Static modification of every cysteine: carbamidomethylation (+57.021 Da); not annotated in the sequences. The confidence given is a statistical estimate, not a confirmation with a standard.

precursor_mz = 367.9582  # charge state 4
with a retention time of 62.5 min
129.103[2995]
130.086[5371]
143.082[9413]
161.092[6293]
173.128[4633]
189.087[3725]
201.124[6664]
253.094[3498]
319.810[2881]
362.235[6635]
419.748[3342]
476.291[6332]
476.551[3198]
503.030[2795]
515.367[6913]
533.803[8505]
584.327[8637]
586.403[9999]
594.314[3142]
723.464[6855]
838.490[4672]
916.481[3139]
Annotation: 129.103 [y1-H2O] | 130.086 [y1-NH3] | 161.092 [ST-CO internal] | 173.128 [a2] | 189.087 [ST internal] | 201.124 [b2] | 253.094 [DH internal] | 362.235 [y6^2+] | 419.748 [y7^2+] | 476.291 [y8^2+] | 515.367 [y4] | 533.803 [y9^2+] | 584.327 [y10^2+] | 586.403 [y5] | 723.464 [y6] | 838.490 [y7]
Likeliest peptide: LSTTDIDHALRVK
ID confidence: confident
Elemental formula: C63H109N19O21
Cleavages seen: 8 of 12
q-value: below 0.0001
Source protein: Transcription initiation factor TFIID subunit 6 (LOC113492730, A0A7E5VCY3)
Protein positions: 64-76
Protein's organism: Trichoplusia ni
Neutral mass: 1467.804 Da
Order not shown by the fragments: L1-S2, L10-K13

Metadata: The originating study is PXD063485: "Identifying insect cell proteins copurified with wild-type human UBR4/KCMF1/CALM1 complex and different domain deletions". Sample: Trichoplusia ni. The sample: strain: High Five cells; material: purified recombinant human UBR4/KCMF1/CALM1 complex with copurified insect proteins; extract: HisTrap affinity and size-exclusion purification. Cleaved with trypsin. Spectra from Orbitrap Exploris 480, fragmentation method HCD.